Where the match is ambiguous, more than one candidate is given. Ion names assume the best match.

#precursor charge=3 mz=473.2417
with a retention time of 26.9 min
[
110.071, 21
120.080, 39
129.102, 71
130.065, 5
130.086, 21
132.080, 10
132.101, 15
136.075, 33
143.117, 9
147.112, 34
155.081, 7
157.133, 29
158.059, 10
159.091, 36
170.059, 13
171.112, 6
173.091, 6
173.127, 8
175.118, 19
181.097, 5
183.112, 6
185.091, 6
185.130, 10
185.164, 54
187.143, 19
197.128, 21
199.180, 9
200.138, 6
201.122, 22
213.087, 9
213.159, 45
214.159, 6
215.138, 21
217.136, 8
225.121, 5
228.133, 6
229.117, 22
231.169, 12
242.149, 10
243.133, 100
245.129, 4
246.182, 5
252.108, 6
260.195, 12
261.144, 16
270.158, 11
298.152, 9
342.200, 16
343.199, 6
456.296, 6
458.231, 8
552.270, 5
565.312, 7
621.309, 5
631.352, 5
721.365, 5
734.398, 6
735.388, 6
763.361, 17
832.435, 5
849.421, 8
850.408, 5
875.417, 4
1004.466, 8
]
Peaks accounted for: 147.112 -> y1 | 246.182 -> y2 | 631.352 -> y5 | 875.417 -> y7 | 1004.466 -> y8 | 552.270 -> y9 2+ | 129.102 -> y1-H2O | 130.086 -> y1-NH3 | 298.152 -> b2-NH3 | 110.071 -> imm H | 120.080 -> imm F | 159.091 -> imm W
Likeliest peptide: WKVEEDHFTVK, 95%
Modifications: none
Molecular formula: C66H96N16O19
Monoisotopic mass: 1416.7038 Da
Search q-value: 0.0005
Measured neutral mass: 1416.703 Da
Termini: one end was not made by the enzyme
Order taken from the database: W1-K2, E5-D6, H7-T9

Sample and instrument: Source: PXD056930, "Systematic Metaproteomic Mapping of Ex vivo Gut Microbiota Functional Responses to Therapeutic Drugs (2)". Sample conditions: organism: human gut metagenome; material: feces (ex vivo cultured gut microbiota). Proteins were digested with trypsin. Fragment spectra were generated by HCD and measured on Orbitrap Exploris 480.